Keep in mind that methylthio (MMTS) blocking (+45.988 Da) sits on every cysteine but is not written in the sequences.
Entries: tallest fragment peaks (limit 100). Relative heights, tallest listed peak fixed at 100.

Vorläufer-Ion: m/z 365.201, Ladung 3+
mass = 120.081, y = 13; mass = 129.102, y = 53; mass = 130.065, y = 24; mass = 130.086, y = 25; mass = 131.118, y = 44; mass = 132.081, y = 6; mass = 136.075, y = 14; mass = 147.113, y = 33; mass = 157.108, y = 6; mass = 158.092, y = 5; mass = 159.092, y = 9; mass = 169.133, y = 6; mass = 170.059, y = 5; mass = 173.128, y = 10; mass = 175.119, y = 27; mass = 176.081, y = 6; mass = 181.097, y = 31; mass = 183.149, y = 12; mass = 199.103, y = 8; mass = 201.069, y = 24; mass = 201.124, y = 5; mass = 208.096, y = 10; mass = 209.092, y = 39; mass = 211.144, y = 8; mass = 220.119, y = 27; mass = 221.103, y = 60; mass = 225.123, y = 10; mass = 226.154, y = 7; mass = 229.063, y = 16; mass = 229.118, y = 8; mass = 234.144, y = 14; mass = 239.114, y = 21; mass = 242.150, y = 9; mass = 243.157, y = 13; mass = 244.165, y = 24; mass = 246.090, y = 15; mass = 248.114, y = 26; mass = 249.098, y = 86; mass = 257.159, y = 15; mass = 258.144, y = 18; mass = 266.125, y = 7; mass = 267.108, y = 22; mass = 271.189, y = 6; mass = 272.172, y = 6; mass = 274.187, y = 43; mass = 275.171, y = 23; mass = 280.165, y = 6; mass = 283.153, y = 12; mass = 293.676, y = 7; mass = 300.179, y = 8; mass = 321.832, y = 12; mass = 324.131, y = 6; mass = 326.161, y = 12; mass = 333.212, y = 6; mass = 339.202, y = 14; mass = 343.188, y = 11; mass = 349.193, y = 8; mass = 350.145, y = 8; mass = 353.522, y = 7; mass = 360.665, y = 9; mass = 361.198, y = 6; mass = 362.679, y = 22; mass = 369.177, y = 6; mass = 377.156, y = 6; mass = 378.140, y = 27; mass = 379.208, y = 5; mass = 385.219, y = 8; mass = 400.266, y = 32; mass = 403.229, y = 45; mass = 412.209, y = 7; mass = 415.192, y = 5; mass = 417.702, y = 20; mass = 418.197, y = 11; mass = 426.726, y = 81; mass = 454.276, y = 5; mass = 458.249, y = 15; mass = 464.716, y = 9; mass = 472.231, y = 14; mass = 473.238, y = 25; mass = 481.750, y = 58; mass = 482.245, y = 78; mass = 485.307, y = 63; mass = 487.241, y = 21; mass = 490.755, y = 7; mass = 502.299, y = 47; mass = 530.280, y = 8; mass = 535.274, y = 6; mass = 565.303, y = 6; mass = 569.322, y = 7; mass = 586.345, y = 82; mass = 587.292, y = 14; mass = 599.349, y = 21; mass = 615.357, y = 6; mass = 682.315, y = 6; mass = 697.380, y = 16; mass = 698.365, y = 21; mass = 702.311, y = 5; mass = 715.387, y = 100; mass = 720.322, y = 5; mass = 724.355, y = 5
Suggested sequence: LQHEWRPK (99%)
Elemental formula: C50H76N16O12
Calculated monoisotopic mass: 1092.5829 Da
Cleavages seen: 7 of 7
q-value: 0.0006
Measured neutral mass: 1092.581 Da
Cleavage: one end was not made by the enzyme
Order not fixed by the main ion series: none
What each peak is: 129.102 [y1-H2O]; 130.086 [y1-NH3]; 147.113 [y1]; 159.092 [imm W]; 225.123 [b2-NH3]; 226.154 [y2-H2O]; 242.150 [b2]; 244.165 [y2]; 293.676 [y4^2]; 349.193 [y5-H2O^2]; 361.198 [b3-H2O]; 379.208 [b3]; 400.266 [y3]; 426.726 [y6^2]; 472.231 [internal-EWR]; 481.750 [y7-H2O^2]; 482.245 [y7-NH3^2]; 490.755 [y7^2]; 569.322 [y4-NH3]; 586.345 [y4]; 697.380 [y5-H2O]; 698.365 [y5-NH3]; 715.387 [y5]

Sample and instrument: The material is from Marchantia polymorpha. enzyme=trypsin. Note that the data were acquired on Orbitrap Exploris 480 with HCD fragmentation.